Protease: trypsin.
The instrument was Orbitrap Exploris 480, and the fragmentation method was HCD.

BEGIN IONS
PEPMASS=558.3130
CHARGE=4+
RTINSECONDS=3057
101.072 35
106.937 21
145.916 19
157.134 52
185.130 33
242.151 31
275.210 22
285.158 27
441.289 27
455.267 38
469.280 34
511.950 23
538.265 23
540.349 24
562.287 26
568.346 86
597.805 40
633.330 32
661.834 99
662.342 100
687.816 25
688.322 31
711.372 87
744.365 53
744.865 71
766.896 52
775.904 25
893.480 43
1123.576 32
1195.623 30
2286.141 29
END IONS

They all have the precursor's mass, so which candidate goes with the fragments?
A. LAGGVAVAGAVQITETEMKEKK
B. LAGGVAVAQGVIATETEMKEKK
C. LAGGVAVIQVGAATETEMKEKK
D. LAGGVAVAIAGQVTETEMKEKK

Select C (LAGGVAVIQVGAATETEMKEKK). Matched b and y ions by option: 8 for A, 9 for B, 12 for C and 8 for D.

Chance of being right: 99%
Fragment annotation: 275.210 y2 | 893.480 y7 | 1123.576 y9 | 562.287 y9++ | 597.805 y10++ | 633.330 y11++ | 661.834 y12++ | 711.372 y13++ | 185.130 b2 | 242.151 b3 | 469.280 b6 | 568.346 b7 | 766.896 y14-NH3++ | 157.134 a2 | 540.349 a7 | 285.158 internal QVG | 101.072 immonium Q | 662.342 y12++ M+1